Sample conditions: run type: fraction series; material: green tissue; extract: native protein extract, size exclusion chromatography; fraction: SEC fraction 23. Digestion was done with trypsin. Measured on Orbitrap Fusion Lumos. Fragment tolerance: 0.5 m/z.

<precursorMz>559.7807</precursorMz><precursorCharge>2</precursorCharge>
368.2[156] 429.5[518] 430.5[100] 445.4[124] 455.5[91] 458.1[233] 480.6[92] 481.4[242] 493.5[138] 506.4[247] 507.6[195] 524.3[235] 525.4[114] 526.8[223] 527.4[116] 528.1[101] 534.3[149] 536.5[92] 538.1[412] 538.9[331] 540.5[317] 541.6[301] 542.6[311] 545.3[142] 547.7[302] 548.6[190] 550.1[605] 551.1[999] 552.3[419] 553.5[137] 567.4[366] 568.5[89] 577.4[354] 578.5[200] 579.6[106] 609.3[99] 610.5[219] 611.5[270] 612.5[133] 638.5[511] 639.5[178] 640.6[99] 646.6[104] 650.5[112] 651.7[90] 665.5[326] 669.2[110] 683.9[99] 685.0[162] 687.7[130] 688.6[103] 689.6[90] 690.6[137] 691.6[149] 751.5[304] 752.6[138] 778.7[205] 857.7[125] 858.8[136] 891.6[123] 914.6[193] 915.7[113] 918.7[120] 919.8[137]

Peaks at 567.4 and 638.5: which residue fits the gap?
The interval measures 71.1 and matches alanine (A), residue mass 71.0.

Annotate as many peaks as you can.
[(368.2, "b3"), (481.4, "b4"), (551.1, "precursor-H2O^2"), (567.4, "y5"), (568.5, "y5+i"), (609.3, "b6"), (638.5, "y6"), (639.5, "y6+i"), (751.5, "y7"), (752.6, "y7+i"), (914.6, "y8"), (915.7, "y8+i")]

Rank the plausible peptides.
GFYLAGDFTK (confidence 0.98)

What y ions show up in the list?
y5, y6, y7 and y8.

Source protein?
Phytoene dehydrogenase (SELMODRAFT_269459, D8T045), residues 508 to 517; number of other genes with the same peptide: 1.